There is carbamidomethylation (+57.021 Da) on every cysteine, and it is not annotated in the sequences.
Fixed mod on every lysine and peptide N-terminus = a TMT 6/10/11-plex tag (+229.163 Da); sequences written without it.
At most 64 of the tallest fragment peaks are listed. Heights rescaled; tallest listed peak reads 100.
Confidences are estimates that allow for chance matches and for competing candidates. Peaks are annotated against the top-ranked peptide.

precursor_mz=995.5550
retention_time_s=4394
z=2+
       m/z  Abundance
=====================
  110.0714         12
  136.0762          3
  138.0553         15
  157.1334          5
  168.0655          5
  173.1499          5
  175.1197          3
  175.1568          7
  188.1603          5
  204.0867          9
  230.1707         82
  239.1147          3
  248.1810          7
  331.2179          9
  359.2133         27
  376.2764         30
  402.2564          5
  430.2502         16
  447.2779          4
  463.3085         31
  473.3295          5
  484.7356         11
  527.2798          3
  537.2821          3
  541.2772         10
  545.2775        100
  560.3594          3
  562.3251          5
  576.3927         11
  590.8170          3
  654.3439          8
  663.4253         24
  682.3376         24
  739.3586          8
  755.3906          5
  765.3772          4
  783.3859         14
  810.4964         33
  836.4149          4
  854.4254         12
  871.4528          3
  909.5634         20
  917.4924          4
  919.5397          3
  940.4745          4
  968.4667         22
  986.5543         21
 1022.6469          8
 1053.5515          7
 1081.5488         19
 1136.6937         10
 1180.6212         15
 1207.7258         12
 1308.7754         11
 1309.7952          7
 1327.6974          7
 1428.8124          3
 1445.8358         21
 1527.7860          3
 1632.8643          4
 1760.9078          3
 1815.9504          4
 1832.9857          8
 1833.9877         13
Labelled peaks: 110.0714 is imm. H, 230.1707 is cleaved tag, 239.1147 is int. HT, 331.2179 is a1, 359.2133 is b1, 376.2764 is y1, 402.2564 is a2, 430.2502 is b2, 463.3085 is y2, 484.7356 is b7^2, 541.2772 is b8^2, 545.2775 is b3, 576.3927 is y3, 590.8170 is b9^2, 654.3439 is a4, 663.4253 is y4, 682.3376 is b4, 755.3906 is a5, 765.3772 is b5-18, 783.3859 is b5, 810.4964 is y5, 836.4149 is b6-18, 854.4254 is b6, 909.5634 is y6, 940.4745 is a7, 968.4667 is b7, 986.5543 is parent-18^2, 1022.6469 is y7, 1053.5515 is a8, 1081.5488 is b8, 1136.6937 is y8, 1180.6212 is b9, 1207.7258 is y9, 1308.7754 is y10, 1327.6974 is b10, 1428.8124 is y11-17, 1445.8358 is y11
Ranking:
1) EADHTANLVFSLSK [0.99]
Modified residues: only the fixed ones; Molecular formula: C83[13C]8H146N20[15N]2O27; Precursor mass error: +0.9 ppm; Intensity explained: 82%; Source protein: Alpha-2-macroglobulin (A2M, A0A8C0PDB0); Location: 443-456; Neutral mass: 1989.095 Da; Stretches of unproven order: none

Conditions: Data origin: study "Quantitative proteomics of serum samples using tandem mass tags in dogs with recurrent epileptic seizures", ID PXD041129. The sample material stems from Canis lupus. Serum proteins reduced, alkylated, acetone precipitated, trypsin digested, TMT six-plex labeled, combined with internal standard pool; nanoLC C18 120 min gradient, Q Exactive Plus DDA Top8. Sample details: material: serum. Digestion protease: trypsin.